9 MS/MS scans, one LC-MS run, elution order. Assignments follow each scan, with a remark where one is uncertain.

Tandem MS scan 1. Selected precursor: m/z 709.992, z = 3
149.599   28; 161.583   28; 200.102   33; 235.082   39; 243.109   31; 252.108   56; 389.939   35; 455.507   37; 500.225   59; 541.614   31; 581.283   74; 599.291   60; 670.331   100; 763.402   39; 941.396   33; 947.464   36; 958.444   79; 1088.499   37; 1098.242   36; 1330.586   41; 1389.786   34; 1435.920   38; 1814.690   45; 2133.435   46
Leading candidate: NHFTVAQNEEFEEDYKK
Match probability: 90%
PTMs: none
Bond coverage: 6 of 16
Peak annotations:
149.599   28 "none"; 161.583   28 "none"; 200.102   33 "int AQ"; 235.082   39 "b2-NH3+"; 243.109   31 "int QN"; 252.108   56 "b2+"; 389.939   35 "none"; 455.507   37 "none"; 500.225   59 "b4+"; 541.614   31 "none"; 581.283   74 "b5-H2O+"; 599.291   60 "b5+"; 670.331   100 "b6+"; 763.402   39 "none"; 941.396   33 "none"; 947.464   36 "none"; 958.444   79 "y7+"; 1088.499   37 "none"; 1098.242   36 "none"; 1330.586   41 "y10+"; 1389.786   34 "none"; 1435.920   38 "none"; 1814.690   45 "none"; 2133.435   46 "none"

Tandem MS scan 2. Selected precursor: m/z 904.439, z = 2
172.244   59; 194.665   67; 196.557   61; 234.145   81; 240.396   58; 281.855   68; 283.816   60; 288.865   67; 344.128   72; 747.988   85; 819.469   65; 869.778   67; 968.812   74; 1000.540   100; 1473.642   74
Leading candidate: WETPYMHSLSTVAASK
Match probability: 60%
Peak annotations:
172.244   59 "none"; 194.665   67 "none"; 196.557   61 "none"; 234.145   81 "y2+"; 240.396   58 "none"; 281.855   68 "none"; 283.816   60 "none"; 288.865   67 "none"; 344.128   72 "none"; 747.988   85 "none"; 819.469   65 "none"; 869.778   67 "none"; 968.812   74 "none"; 1000.540   100 "y10+"; 1473.642   74 "none"

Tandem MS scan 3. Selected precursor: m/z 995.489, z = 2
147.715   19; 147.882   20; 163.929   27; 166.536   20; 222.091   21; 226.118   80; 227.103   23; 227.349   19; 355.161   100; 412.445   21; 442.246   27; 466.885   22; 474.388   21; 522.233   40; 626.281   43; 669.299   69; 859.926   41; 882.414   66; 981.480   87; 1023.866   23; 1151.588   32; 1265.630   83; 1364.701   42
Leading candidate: VGDPQEVNGIVNVFC(+57.02)QSK
Match probability: 90%
PTMs: carbamidomethylation on C15
Bond coverage: 8 of 17
Peak annotations:
147.715   19 "none"; 147.882   20 "none"; 163.929   27 "none"; 166.536   20 "none"; 222.091   21 "none"; 226.118   80 "int PQ"; 227.103   23 "none"; 227.349   19 "none"; 355.161   100 "int PQE"; 412.445   21 "none"; 442.246   27 "none"; 466.885   22 "none"; 474.388   21 "none"; 522.233   40 "y4+"; 626.281   43 "b6+"; 669.299   69 "y5+"; 859.926   41 "y15++"; 882.414   66 "y7+"; 981.480   87 "y8+"; 1023.866   23 "none"; 1151.588   32 "y10+"; 1265.630   83 "y11+"; 1364.701   42 "y12+"

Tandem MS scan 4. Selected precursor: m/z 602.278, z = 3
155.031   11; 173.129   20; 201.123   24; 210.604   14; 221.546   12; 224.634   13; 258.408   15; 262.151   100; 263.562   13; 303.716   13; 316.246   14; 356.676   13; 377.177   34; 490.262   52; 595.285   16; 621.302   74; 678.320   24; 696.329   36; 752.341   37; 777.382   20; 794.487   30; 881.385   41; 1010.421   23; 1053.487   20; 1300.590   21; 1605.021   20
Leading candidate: EHSIGATVEEMMLDSR
Match probability: 99%
PTMs: none
Bond coverage: 9 of 15
Peak annotations:
155.031   11 "none"; 173.129   20 "int SI-CO"; 201.123   24 "int SI"; 210.604   14 "none"; 221.546   12 "none"; 224.634   13 "none"; 258.408   15 "none"; 262.151   100 "y2+"; 263.562   13 "none"; 303.716   13 "none"; 316.246   14 "none"; 356.676   13 "none"; 377.177   34 "y3+"; 490.262   52 "y4+"; 595.285   16 "b6+"; 621.302   74 "y5+"; 678.320   24 "b7-H2O+"; 696.329   36 "b7+"; 752.341   37 "y6+"; 777.382   20 "b8-H2O+"; 794.487   30 "none"; 881.385   41 "y7+"; 1010.421   23 "y8+"; 1053.487   20 "b10+"; 1300.590   21 "none"; 1605.021   20 "none"

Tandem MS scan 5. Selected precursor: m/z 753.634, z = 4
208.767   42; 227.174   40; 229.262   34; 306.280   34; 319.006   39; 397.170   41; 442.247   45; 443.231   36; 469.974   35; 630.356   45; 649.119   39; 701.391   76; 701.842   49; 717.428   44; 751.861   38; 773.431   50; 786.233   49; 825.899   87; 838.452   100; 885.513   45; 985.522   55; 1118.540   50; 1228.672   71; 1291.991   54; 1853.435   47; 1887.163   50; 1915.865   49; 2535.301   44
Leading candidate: LLASHPEADTTIIFTTGEEFHANEIVR
Match probability: 60%
Peak annotations:
208.767   42 "none"; 227.174   40 "b2+"; 229.262   34 "none"; 306.280   34 "none"; 319.006   39 "none"; 397.170   41 "none"; 442.247   45 "none"; 443.231   36 "none"; 469.974   35 "none"; 630.356   45 "y5+"; 649.119   39 "none"; 701.391   76 "y6+"; 701.842   49 "none"; 717.428   44 "none"; 751.861   38 "y13++"; 773.431   50 "none"; 786.233   49 "none"; 825.899   87 "none"; 838.452   100 "y7+"; 885.513   45 "none"; 985.522   55 "y8+"; 1118.540   50 "b11-H2O+"; 1228.672   71 "none"; 1291.991   54 "none"; 1853.435   47 "none"; 1887.163   50 "none"; 1915.865   49 "none"; 2535.301   44 "none"

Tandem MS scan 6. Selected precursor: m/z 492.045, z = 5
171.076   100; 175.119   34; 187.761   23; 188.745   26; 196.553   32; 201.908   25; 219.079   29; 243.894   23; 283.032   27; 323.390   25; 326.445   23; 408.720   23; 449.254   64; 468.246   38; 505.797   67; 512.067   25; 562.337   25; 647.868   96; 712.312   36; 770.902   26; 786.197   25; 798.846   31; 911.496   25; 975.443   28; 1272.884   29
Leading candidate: ELKDEDWDMGNIIHTLTNRR
Match probability: 90%
PTMs: none
Bond coverage: 6 of 19
Peak annotations:
171.076   100 "none"; 175.119   34 "y1+"; 187.761   23 "none"; 188.745   26 "none"; 196.553   32 "none"; 201.908   25 "none"; 219.079   29 "none"; 243.894   23 "none"; 283.032   27 "none"; 323.390   25 "none"; 326.445   23 "none"; 408.720   23 "none"; 449.254   64 "y7++"; 468.246   38 "b4-H2O+"; 505.797   67 "y8++"; 512.067   25 "none"; 562.337   25 "y9++"; 647.868   96 "y11++"; 712.312   36 "b6-H2O+"; 770.902   26 "y13++"; 786.197   25 "none"; 798.846   31 "none"; 911.496   25 "none"; 975.443   28 "none"; 1272.884   29 "none"

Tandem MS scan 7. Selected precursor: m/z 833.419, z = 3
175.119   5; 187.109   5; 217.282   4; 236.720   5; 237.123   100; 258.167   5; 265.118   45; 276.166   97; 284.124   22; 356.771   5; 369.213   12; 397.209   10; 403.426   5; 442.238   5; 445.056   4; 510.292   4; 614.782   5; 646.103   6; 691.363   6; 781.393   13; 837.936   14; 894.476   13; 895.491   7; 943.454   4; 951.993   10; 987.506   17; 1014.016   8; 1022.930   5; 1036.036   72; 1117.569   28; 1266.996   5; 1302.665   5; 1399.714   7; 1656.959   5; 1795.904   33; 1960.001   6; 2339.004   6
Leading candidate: TYYPADILTLEAEIRQETDTR
Match probability: 90%
PTMs: none
Bond coverage: 9 of 20
Peak annotations:
175.119   5 "y1+"; 187.109   5 "none"; 217.282   4 "none"; 236.720   5 "none"; 237.123   100 "a2+"; 258.167   5 "none"; 265.118   45 "b2+"; 276.166   97 "y2+"; 284.124   22 "int PAD"; 356.771   5 "none"; 369.213   12 "none"; 397.209   10 "int PADI"; 403.426   5 "none"; 442.238   5 "none"; 445.056   4 "none"; 510.292   4 "int PADIL"; 614.782   5 "none"; 646.103   6 "none"; 691.363   6 "none"; 781.393   13 "y13++"; 837.936   14 "y14++"; 894.476   13 "y15++"; 895.491   7 "none"; 943.454   4 "none"; 951.993   10 "y16++"; 987.506   17 "y17++"; 1014.016   8 "none"; 1022.930   5 "none"; 1036.036   72 "y18++"; 1117.569   28 "y19++"; 1266.996   5 "none"; 1302.665   5 "none"; 1399.714   7 "none"; 1656.959   5 "none"; 1795.904   33 "none"; 1960.001   6 "none"; 2339.004   6 "none"

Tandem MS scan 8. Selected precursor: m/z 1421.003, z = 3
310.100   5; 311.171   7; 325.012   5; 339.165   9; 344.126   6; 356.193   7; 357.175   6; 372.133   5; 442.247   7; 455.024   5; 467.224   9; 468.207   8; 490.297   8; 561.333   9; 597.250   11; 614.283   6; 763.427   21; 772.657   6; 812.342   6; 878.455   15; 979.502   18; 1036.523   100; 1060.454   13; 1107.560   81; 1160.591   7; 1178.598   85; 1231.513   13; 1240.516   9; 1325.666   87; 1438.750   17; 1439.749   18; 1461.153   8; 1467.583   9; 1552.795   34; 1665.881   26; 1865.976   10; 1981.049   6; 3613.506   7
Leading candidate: QNLEESEVTNSYFHDDNLMETVLNLFAAGTDTTATTLR
Match probability: 90%
PTMs: none
Bond coverage: 15 of 37
Peak annotations:
310.100   5 "none"; 311.171   7 "none"; 325.012   5 "none"; 339.165   9 "b3-NH3+"; 344.126   6 "none"; 356.193   7 "b3+"; 357.175   6 "int NLE"; 372.133   5 "none"; 442.247   7 "none"; 455.024   5 "none"; 467.224   9 "b4-H2O+"; 468.207   8 "b4-NH3+"; 490.297   8 "y4+"; 561.333   9 "y5+"; 597.250   11 "b5-NH3+"; 614.283   6 "b5+"; 763.427   21 "y7+"; 772.657   6 "none"; 812.342   6 "b7-H2O+"; 878.455   15 "y8+"; 979.502   18 "y9+"; 1036.523   100 "y10+"; 1060.454   13 "none"; 1107.560   81 "y11+"; 1160.591   7 "y12-H2O+"; 1178.598   85 "y12+"; 1231.513   13 "none"; 1240.516   9 "b21-NH3++"; 1325.666   87 "y13+"; 1438.750   17 "y14+"; 1439.749   18 "y14+ 13C"; 1461.153   8 "none"; 1467.583   9 "none"; 1552.795   34 "y15+"; 1665.881   26 "y16+"; 1865.976   10 "y18+"; 1981.049   6 "none"; 3613.506   7 "none"

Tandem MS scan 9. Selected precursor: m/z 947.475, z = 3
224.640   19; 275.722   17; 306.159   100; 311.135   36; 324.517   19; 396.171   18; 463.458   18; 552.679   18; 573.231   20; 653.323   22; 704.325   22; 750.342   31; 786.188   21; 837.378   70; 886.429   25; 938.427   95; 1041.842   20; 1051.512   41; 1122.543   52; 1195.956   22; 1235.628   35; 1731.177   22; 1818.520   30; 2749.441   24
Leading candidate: EAQFDITVASEIMAVLALTSSLEDMR
Match probability: 90%
PTMs: none
Bond coverage: 8 of 25
Peak annotations:
224.640   19 "none"; 275.722   17 "none"; 306.159   100 "y2+"; 311.135   36 "b3-H2O+"; 324.517   19 "none"; 396.171   18 "none"; 463.458   18 "none"; 552.679   18 "none"; 573.231   20 "b5-H2O+"; 653.323   22 "none"; 704.325   22 "b6+"; 750.342   31 "y6+"; 786.188   21 "none"; 837.378   70 "y7+"; 886.429   25 "b8-H2O+"; 938.427   95 "y8+"; 1041.842   20 "none"; 1051.512   41 "y9+"; 1122.543   52 "y10+"; 1195.956   22 "none"; 1235.628   35 "y11+"; 1731.177   22 "none"; 1818.520   30 "none"; 2749.441   24 "none"

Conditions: Taxon: Sparus aurata. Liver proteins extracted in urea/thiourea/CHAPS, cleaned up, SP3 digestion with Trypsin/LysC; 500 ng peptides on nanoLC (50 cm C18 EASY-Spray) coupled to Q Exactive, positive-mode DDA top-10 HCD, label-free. Sample details: material: liver; trial: overcrowding; time: 54 days. The digest was prepared with trypsin. Mass spectrometer used: Q Exactive.